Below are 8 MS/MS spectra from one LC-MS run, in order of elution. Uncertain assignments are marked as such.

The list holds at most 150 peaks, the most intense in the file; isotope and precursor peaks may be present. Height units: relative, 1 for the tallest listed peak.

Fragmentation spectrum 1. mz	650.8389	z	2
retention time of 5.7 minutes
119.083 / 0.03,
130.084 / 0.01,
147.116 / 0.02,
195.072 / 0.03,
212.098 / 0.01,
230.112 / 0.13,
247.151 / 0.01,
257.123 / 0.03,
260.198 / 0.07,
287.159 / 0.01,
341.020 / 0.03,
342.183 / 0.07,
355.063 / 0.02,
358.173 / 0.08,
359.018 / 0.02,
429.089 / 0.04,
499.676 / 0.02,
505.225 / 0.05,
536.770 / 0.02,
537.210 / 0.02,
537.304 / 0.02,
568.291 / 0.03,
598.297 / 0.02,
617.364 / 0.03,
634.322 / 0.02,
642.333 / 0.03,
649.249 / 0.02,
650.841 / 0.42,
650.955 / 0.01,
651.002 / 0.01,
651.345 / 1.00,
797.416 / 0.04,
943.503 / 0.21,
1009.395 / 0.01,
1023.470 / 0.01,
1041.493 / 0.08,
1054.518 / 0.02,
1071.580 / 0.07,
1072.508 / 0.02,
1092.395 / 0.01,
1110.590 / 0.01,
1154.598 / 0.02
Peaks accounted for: 147.116 y1 +K; 260.198 y2 +I; 943.503 y8; 1071.580 y9 +Q; 230.112 b2 +TQ; 358.173 b3 +Q; 1041.493 b9; 130.084 y1-17; 1023.470 b9-18; 642.333 precursor-17^2; 650.841 precursor^2
Assignment: TQQPVEDKDIK
Confidence: highly likely, 90%
Mods: none
Intensity explained: 40%
Backbone bonds with an ion: 4 of 10
Observed mass: 1299.663 Da

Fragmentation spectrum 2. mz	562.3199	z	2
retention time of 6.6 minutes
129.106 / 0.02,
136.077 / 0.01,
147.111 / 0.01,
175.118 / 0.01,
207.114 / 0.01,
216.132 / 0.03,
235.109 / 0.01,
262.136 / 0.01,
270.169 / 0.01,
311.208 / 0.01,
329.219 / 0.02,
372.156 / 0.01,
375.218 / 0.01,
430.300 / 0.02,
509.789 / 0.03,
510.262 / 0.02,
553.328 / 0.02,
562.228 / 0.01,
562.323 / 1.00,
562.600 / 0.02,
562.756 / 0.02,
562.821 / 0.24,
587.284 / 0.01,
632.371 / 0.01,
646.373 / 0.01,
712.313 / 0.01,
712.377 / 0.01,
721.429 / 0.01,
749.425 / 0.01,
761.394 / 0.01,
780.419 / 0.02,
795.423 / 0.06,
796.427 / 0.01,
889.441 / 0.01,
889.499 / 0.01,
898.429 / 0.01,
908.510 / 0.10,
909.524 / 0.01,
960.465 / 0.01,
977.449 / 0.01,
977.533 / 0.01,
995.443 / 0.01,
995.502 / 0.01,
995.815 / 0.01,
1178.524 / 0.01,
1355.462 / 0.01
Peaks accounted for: 147.111 y1 +K; 262.136 y2 +D; 375.218 y3 +L; 632.371 y5 +EK; 795.423 y6 +Y; 908.510 y7 +L; 216.132 b2 +SK; 329.219 b3 +L; 749.425 b6 +YEK; 977.533 b8 +LD; 311.208 b3-18; 721.429 a6; 562.323 precursor^2; 136.077 Imm-Y; 562.821 precursor^2+i; 796.427 y6+i
Assignment: SKLYEKLDK
Confidence: almost certain, 99%
Mods: none
Intensity explained: 81%
Backbone bonds with an ion: 6 of 8
Observed mass: 1122.625 Da

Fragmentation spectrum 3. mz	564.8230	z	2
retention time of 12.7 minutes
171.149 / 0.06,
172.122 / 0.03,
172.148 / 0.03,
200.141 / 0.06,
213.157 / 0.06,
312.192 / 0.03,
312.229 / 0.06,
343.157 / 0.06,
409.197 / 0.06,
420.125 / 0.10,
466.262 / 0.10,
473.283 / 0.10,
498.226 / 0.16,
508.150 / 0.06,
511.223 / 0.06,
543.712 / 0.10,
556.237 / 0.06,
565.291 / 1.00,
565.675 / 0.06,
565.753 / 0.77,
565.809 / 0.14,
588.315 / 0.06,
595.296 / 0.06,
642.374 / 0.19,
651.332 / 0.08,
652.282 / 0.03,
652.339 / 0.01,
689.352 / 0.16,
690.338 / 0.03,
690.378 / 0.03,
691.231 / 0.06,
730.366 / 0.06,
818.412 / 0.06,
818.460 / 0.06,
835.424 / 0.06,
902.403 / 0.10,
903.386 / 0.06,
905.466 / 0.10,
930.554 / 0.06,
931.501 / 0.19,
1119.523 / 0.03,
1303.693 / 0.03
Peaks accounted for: 473.283 y4; 588.315 y5 +D; 689.352 y6 +T; 312.229 b3 +VVL; 171.149 a2
Assignment: VVLQTDGQIR
Confidence: highly likely, 90%
Mods: none
Intensity explained: 9%
Backbone bonds with an ion: 4 of 9
Observed mass: 1127.631 Da

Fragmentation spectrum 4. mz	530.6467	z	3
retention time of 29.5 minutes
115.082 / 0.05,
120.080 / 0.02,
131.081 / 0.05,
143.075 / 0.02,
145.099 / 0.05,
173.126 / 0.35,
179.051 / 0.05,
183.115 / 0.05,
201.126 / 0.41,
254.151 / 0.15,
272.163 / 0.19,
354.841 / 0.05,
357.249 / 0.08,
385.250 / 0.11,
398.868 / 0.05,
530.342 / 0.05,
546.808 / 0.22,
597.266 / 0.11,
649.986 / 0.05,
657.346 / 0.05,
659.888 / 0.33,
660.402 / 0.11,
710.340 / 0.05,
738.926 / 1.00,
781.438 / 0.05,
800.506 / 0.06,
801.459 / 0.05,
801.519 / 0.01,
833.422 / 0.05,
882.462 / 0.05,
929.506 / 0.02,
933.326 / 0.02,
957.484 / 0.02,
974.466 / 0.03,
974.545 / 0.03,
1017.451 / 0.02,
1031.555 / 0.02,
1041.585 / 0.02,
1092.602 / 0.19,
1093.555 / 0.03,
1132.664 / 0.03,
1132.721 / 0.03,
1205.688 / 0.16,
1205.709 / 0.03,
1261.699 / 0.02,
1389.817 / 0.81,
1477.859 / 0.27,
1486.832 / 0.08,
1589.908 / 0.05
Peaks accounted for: 800.506 y7; 1092.602 y9 +YE; 546.808 y9^2; 1205.688 y10 +I; 659.888 y11^2 +L; 1389.817 y12 +A; 738.926 y13^2 +S; 201.126 b2 +IS; 272.163 b3 +A; 385.250 b4 +L; 183.115 b2-18; 254.151 b3-18; 657.346 b12-17^2; 173.126 a2; 357.249 a4
Assignment: ISALIYEEVRGVLK
Confidence: highly likely, 90%
Mods: none
Intensity explained: 71%
Backbone bonds with an ion: 6 of 13
Observed mass: 1588.918 Da

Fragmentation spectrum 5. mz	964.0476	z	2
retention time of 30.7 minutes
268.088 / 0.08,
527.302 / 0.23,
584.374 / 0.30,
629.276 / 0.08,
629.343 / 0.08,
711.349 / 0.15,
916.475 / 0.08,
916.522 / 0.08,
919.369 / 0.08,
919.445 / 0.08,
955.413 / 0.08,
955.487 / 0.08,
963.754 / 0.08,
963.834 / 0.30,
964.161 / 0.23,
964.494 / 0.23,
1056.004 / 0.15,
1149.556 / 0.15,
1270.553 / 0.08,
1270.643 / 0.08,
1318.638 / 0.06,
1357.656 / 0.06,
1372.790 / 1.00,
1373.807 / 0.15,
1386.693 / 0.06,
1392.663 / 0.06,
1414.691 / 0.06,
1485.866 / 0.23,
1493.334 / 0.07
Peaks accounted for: 584.374 y5; 1372.790 y13; 1485.866 y14 +L; 916.475 b8
Assignment: LQEALPTYSVGALPLINK
Confidence: about even, 60%
Observed mass: 1926.081 Da

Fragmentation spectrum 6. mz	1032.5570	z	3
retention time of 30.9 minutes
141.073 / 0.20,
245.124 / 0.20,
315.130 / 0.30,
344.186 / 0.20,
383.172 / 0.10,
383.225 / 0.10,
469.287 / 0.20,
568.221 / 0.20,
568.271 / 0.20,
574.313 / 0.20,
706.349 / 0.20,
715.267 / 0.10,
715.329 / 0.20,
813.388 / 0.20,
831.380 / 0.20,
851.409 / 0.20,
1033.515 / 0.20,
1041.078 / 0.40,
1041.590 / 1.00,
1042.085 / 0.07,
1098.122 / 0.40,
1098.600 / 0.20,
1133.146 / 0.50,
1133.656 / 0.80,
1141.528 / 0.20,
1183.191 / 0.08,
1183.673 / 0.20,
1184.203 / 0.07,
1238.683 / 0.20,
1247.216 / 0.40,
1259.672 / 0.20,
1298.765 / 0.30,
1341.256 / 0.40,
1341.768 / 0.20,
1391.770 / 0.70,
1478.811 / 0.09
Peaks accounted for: 1041.078 y19^2; 1133.146 y21^2 +AL; 315.130 b3 +GEQ; 831.380 b8; 813.388 b8-18; 1133.656 y21^2+i
Assignment: GEQTSTQVALPSVFSAPVRPDIVHSVFVK
Confidence: about even, 60%
Observed mass: 3094.649 Da

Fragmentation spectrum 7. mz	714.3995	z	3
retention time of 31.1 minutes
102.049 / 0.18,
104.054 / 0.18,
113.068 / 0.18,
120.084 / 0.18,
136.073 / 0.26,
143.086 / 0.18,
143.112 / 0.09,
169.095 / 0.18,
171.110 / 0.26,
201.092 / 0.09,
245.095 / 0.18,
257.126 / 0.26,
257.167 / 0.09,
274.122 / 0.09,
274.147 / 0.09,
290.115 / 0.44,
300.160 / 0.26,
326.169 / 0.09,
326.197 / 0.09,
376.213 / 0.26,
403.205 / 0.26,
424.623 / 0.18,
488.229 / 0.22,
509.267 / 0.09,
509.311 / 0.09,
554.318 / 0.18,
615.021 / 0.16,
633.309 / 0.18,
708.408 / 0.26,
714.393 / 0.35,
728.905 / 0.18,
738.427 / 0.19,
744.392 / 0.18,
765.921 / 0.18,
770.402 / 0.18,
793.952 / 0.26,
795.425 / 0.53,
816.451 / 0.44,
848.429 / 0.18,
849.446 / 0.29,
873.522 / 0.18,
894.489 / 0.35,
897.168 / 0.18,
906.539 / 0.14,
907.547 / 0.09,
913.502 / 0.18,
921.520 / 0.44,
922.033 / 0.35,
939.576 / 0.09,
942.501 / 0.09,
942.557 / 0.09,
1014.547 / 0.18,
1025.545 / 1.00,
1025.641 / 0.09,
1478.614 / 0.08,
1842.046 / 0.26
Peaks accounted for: 708.408 y13^2; 765.921 y14^2 +D; 816.451 y15^2 +T; 1842.046 y17 +PL; 921.520 y17^2; 1014.547 y19^2 +GE; 171.110 b2 +LG; 300.160 b3 +E; 714.393 precursor^3
Assignment: LGEPLTDVLNAGTKEPFLVK
Confidence: highly likely, 90%
Mods: none
Intensity explained: 22%
Backbone bonds with an ion: 6 of 19
Observed mass: 2140.177 Da

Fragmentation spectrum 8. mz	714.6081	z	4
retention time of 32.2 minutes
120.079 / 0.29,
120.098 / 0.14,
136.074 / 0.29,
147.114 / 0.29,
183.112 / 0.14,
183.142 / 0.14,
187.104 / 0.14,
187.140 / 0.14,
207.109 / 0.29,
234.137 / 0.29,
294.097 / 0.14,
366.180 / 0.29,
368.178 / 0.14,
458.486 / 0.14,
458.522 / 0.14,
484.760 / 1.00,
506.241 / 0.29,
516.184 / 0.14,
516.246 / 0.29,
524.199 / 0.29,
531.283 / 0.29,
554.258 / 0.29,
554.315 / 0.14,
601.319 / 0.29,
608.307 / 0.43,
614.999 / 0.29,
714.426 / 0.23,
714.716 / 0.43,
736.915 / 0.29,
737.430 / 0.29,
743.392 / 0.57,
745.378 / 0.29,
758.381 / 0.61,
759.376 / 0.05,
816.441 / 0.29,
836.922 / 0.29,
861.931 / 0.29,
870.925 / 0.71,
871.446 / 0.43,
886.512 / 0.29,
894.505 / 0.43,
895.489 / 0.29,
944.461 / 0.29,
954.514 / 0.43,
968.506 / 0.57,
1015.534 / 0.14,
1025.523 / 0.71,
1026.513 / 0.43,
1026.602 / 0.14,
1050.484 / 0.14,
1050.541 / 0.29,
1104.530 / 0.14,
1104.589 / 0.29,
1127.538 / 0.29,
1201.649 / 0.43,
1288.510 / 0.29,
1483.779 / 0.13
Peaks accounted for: 147.114 y1 +K; 758.381 y6; 871.446 y7 +L; 968.506 y8 +P; 484.760 y8^2; 366.180 b3 +EVH; 608.307 b5 +EL; 1127.538 b9; 870.925 b14^2; 944.461 b15^2 +F; 861.931 b14-18^2; 120.079 Imm-F; 136.074 Imm-Y
Assignment: EVHELLENYDLKQEFPLFEATYK
Confidence: highly likely, 90%
Mods: none
Intensity explained: 34%
Backbone bonds with an ion: 8 of 22
Observed mass: 2854.403 Da

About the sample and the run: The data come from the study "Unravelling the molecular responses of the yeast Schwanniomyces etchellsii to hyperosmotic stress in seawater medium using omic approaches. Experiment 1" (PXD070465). Sample details: organism: Schwanniomyces etchellsii; strain: CECT 11406; material: yeast cells. The proteins had been digested by trypsin. Tandem mass spectra were obtained on TripleTOF 6600+.